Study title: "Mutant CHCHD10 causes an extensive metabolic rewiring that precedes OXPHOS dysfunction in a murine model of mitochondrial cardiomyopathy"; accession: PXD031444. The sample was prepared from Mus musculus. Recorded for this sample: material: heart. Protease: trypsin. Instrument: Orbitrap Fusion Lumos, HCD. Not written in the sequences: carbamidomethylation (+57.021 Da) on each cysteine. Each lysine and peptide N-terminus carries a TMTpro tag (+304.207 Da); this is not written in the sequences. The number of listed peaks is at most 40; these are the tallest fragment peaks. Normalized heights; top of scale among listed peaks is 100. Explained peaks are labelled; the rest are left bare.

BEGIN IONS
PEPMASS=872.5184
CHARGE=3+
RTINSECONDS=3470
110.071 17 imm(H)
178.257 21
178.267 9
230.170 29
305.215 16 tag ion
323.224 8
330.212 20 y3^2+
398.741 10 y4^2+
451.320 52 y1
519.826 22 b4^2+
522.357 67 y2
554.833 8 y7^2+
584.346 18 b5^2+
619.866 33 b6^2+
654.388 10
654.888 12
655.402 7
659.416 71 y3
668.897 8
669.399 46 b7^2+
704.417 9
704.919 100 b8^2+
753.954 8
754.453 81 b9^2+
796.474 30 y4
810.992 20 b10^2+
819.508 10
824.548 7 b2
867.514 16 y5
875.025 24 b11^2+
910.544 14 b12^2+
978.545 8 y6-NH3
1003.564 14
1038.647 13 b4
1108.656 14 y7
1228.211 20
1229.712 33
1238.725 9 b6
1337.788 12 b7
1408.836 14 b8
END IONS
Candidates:
  SKVDEAVAVLQAHHAK - 99%
PTMs: only the fixed ones
Chemical formula: C98[13C]21H198N26[15N]6O32
Theoretical neutral mass: 2614.5377 Da
Precursor mass error: -1.6 ppm
Explained intensity: 79%
Bond coverage: 13 of 15
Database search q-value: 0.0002
Protein: Polyadenylate-binding protein (Pabpc4, Q6PHQ9)
Protein positions: 630-645
Organism: Mus musculus
Stretches of unproven order: S1-K2, V3-D4